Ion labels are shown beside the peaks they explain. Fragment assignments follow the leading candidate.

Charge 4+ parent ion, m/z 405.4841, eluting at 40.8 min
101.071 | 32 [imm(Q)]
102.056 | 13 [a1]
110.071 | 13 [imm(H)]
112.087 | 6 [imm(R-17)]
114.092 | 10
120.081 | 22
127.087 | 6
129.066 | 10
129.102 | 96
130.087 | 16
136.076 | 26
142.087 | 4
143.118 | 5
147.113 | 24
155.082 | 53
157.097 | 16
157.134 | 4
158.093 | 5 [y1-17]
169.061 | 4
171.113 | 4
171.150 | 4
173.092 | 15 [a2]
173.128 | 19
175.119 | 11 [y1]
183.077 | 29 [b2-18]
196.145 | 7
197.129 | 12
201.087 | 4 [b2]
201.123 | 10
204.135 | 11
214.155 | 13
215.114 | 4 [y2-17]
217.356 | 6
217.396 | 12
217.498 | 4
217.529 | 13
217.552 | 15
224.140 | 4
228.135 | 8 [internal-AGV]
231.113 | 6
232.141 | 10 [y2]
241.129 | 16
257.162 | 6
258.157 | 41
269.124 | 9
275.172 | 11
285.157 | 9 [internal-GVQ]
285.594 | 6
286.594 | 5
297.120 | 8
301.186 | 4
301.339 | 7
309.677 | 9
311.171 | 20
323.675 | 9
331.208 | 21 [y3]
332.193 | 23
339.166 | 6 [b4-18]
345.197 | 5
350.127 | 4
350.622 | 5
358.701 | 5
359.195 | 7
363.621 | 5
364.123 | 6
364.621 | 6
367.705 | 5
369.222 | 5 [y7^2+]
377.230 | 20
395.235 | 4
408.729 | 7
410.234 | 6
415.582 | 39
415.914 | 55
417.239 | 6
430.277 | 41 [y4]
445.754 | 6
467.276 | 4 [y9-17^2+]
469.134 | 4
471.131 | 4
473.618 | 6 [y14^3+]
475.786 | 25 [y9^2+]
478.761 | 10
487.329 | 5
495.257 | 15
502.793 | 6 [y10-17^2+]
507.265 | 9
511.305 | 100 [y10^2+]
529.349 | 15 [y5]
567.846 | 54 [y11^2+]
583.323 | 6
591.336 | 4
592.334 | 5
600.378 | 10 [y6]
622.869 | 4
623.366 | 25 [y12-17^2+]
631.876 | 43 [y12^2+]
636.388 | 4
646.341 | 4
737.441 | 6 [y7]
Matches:
#1 EAGVQIAGRHAVVVGR [0.99]
Modified residues: none
Formula: C69H119N25O20
Precursor error: +0.6 ppm
Backbone bonds with an ion: 12 of 15
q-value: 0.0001
From protein: C-1-tetrahydrofolate synthase, cytoplasmic (Mthfd1, Q922D8)
Protein positions: 158-173
Organism: Mus musculus

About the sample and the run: Sample from Mus musculus. The sample: strain: C57BL/10J; extract: SDS lysate, MED FASP LysC and trypsin digest. The protein sample was treated with trypsin for digestion. Instrument used: Q Exactive HF. Fragmentation used: HCD.